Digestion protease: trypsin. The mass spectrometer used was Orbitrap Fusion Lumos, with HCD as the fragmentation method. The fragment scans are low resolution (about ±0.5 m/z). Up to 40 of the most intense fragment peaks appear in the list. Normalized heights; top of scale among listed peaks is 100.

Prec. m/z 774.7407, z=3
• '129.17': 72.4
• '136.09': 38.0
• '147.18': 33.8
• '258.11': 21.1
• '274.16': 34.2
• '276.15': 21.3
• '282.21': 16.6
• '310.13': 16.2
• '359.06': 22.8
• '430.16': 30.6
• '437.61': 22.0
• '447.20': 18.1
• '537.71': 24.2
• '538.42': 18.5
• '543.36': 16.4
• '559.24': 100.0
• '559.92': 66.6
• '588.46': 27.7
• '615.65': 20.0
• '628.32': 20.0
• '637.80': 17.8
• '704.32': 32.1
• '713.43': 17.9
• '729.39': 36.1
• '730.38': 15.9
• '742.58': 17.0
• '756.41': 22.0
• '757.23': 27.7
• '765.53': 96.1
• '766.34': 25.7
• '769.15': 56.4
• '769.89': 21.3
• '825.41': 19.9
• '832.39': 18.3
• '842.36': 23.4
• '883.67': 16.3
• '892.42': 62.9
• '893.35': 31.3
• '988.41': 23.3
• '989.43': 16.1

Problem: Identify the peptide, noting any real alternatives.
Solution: KLEDAATYLSLPSTKGELEEK
Estimated confidence: high
Other candidates: n/a

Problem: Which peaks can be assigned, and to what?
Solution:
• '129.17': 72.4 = y1-H2O+
• '136.09': 38.0 = imm(Y)
• '147.18': 33.8 = y1+
• '258.11': 21.1 = y2-H2O+
• '274.16': 34.2 = unknown
• '276.15': 21.3 = y2+
• '282.21': 16.6 = unknown
• '310.13': 16.2 = unknown
• '359.06': 22.8 = unknown
• '430.16': 30.6 = unknown
• '437.61': 22.0 = unknown
• '447.20': 18.1 = b8++
• '537.71': 24.2 = unknown
• '538.42': 18.5 = unknown
• '543.36': 16.4 = unknown
• '559.24': 100.0 = y10++
• '559.92': 66.6 = unknown
• '588.46': 27.7 = unknown
• '615.65': 20.0 = y11++
• '628.32': 20.0 = b6+
• '637.80': 17.8 = unknown
• '704.32': 32.1 = y6+
• '713.43': 17.9 = unknown
• '729.39': 36.1 = b7+
• '730.38': 15.9 = b7+ isotope
• '742.58': 17.0 = unknown
• '756.41': 22.0 = unknown
• '757.23': 27.7 = unknown
• '765.53': 96.1 = unknown
• '766.34': 25.7 = unknown
• '769.15': 56.4 = unknown
• '769.89': 21.3 = unknown
• '825.41': 19.9 = unknown
• '832.39': 18.3 = y7+
• '842.36': 23.4 = unknown
• '883.67': 16.3 = y16++
• '892.42': 62.9 = b8+
• '893.35': 31.3 = b8+ isotope
• '988.41': 23.3 = b9-NH3+
• '989.43': 16.1 = b9-NH3+ isotope

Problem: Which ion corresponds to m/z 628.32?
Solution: That peak, m/z 628.32, is b6+: the first 6 residues (KLEDAA), charge 1+.

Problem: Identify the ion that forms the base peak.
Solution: The ion observed at m/z 559.24 is y10++. It represents the last 10 residues (PSTKGELEEK), charge 2+.

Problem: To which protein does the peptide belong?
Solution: Dedicator of cytokinesis protein 1 (Dock1, Q8BUR4), residues 560 to 580.

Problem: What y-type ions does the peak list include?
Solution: y1, y2, y6, y7, y10, y11 and y16.